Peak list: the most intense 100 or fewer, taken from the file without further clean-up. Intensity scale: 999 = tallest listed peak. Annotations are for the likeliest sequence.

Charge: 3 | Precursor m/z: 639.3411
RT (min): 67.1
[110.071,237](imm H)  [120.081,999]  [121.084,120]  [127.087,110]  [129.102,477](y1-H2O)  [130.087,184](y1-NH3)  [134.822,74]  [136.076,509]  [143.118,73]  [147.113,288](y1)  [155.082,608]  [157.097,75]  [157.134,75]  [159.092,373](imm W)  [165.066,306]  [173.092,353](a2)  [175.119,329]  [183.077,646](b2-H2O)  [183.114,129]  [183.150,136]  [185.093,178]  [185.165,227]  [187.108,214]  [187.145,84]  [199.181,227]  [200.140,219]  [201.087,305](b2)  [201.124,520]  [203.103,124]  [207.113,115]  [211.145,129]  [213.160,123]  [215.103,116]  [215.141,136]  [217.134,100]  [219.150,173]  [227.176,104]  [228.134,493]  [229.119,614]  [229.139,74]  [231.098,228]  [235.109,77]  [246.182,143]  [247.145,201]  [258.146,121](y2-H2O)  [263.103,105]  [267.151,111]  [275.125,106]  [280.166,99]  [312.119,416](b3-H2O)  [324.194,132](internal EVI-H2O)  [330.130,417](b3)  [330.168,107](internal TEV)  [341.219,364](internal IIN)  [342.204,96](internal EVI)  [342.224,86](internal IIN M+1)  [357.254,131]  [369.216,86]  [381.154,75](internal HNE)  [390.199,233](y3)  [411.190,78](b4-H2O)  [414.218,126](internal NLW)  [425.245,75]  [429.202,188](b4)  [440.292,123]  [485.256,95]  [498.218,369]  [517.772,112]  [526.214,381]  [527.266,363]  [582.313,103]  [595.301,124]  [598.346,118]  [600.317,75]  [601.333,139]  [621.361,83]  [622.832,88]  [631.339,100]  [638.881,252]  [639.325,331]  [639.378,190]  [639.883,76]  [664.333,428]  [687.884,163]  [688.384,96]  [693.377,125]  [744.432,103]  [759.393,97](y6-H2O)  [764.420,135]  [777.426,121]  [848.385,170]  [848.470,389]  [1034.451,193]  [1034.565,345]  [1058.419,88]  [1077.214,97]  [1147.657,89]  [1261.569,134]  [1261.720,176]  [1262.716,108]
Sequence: [+42.0106]-GTEVIINLWALHHNEK
P(correct): 90%
Mods: acetylation on the N-terminus
Elemental formula: C87H134N24O25
Calculated mass: 1914.9952 Da
Share of listed intensity explained: 27%
Source protein: Steroid 17-alpha-hydroxylase/17,20 lyase (CYP17A1, P05093)
Species: Homo sapiens
Measured neutral mass: 1915.001 Da
Order not shown by the fragments: G1-T2, I5-H13, N14-E15

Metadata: Biological source: Homo sapiens. Sample conditions: clinical group: histologically normal; time: adult; material: adrenal gland; extract: SDS-PAGE gel protein fractionation; method: gel fractionation, LTQ Orbitrap Elite; fraction: 14. Digestion was done with trypsin. The method of fragmentation was HCD.